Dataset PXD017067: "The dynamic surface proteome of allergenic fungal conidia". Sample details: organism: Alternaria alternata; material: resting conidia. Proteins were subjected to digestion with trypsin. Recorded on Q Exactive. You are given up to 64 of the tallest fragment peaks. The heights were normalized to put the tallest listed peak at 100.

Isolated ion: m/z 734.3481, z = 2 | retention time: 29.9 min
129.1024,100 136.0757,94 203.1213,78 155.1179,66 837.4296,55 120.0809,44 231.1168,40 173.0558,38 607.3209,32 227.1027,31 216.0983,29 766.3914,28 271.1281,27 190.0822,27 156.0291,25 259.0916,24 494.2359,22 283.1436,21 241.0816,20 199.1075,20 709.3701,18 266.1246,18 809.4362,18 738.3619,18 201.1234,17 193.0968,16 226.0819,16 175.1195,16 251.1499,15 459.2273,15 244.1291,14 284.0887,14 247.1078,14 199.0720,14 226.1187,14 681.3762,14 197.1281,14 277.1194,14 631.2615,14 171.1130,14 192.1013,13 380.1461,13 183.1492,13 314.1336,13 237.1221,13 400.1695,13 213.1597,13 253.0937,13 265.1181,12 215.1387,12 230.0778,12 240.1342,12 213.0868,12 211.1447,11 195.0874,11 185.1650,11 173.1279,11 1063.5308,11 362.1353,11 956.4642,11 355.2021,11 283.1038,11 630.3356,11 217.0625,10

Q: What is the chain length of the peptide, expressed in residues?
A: A total of 14 residues.

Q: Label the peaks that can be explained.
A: 173.06 -> y2-NH3, 190.08 -> y2, 203.12 -> a2, 226.12 -> internal-GAP, 231.12 -> b2, 266.12 -> internal-HGA, 314.13 -> internal-PES, 459.23 -> b4, 681.38 -> a6, 709.37 -> b6, 766.39 -> b7, 809.44 -> a8, 837.43 -> b8, 1063.53 -> b10

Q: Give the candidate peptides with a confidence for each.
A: VMIDLHGAPESQNG - 99%